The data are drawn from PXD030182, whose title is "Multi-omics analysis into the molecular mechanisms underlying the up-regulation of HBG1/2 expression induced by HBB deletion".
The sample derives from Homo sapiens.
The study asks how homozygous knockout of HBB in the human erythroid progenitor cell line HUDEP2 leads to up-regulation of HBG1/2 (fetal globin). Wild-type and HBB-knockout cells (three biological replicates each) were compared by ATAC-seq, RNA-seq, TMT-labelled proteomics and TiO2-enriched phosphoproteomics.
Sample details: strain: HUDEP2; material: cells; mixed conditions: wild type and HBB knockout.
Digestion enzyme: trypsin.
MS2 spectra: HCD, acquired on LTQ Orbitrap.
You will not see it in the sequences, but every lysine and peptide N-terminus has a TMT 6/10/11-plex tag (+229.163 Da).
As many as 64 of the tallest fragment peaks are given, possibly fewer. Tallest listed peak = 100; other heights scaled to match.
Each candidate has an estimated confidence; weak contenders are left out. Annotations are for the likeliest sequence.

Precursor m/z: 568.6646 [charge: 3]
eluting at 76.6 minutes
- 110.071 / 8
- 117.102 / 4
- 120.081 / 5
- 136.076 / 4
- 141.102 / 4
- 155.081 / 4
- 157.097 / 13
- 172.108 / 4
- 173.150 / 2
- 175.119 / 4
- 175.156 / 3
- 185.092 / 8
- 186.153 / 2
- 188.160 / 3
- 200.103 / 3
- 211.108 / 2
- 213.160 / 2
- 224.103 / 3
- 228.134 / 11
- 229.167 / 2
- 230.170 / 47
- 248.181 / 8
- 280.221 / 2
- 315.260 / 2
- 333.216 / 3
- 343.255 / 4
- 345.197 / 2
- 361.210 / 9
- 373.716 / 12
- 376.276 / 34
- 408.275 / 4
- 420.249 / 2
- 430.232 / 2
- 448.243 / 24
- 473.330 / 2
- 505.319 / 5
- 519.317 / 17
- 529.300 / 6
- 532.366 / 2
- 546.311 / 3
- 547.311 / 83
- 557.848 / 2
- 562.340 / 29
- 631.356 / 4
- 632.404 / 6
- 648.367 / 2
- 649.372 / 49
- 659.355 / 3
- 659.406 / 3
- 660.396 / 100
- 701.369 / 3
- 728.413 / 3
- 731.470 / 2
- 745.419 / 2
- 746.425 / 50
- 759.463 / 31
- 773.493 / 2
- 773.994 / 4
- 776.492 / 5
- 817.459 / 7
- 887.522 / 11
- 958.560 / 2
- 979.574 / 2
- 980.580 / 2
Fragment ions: y1 +K 376.28; y2 +E 505.32; y3 +G 562.34; y4 +S 649.37; y5 +P 746.43; y5²⁺ 373.72; y6 +A 817.46; b1 +M 361.21; b2 +S 448.24; b3 +V 547.31; b4 +I 660.40; b5 +V 759.46; b6 +Q 887.52; b7 +A 958.56; y4-H2O 631.36; y5-H2O 728.41; b2-H2O 430.23; b3-H2O 529.30; a1 333.22; a2 420.25; a3 519.32; a4 632.40; a5 731.47; internal PS-CO 157.10; internal QA-CO 172.11; internal PS 185.09; internal QA 200.10; internal VI 213.16; internal VQ 228.13; whole tag 230.17
Best candidate: MSVIVQAPSGEK
Conf.: confident
Modifications: only the fixed ones | Chemical formula: C69[13C]8H132N16[15N]2O22S | Mass error: +1.5 ppm | Bond coverage: 11 of 11 | Neutral mass: 1702.972 Da | Order not fixed by the main ion series: none